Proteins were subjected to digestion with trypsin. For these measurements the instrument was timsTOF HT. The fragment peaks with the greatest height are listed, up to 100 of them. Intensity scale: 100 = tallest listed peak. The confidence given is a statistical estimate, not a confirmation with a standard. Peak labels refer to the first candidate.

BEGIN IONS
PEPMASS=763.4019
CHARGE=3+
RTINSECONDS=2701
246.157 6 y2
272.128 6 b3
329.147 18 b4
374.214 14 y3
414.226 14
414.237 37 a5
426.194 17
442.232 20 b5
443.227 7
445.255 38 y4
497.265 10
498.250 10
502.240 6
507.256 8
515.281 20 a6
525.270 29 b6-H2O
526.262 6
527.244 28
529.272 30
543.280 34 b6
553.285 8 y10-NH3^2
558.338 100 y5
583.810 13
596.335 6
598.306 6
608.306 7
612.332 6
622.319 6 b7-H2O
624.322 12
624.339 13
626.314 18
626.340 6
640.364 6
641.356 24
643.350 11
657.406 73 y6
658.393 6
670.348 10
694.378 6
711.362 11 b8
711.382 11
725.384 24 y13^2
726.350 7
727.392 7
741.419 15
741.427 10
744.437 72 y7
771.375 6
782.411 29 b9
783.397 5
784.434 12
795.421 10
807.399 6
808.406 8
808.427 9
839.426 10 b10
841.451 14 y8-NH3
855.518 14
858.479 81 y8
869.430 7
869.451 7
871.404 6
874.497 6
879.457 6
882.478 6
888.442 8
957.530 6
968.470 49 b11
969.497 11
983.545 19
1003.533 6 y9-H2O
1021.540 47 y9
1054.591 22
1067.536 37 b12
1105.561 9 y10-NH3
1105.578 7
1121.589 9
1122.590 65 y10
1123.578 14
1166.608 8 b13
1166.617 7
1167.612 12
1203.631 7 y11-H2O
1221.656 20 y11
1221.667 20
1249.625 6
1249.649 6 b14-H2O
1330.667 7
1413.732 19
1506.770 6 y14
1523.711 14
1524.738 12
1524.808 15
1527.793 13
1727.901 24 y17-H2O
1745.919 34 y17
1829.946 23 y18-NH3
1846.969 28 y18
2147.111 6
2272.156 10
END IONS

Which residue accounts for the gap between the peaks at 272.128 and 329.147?
The observed gap, 57.019, agrees with the residue mass of glycine (G), 57.021.

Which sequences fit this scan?
AAEGITPAAGEVVTYNSVLAQAR (prob. 99%)

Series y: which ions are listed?
y2, y3, y4, y5, y6, y7, y8, y9, y10, y11, y13, y14, y17 and y18.

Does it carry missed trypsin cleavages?
It has none.

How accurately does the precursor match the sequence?
Compared with the calculated m/z (763.4009), the error amounts to +1.3 ppm.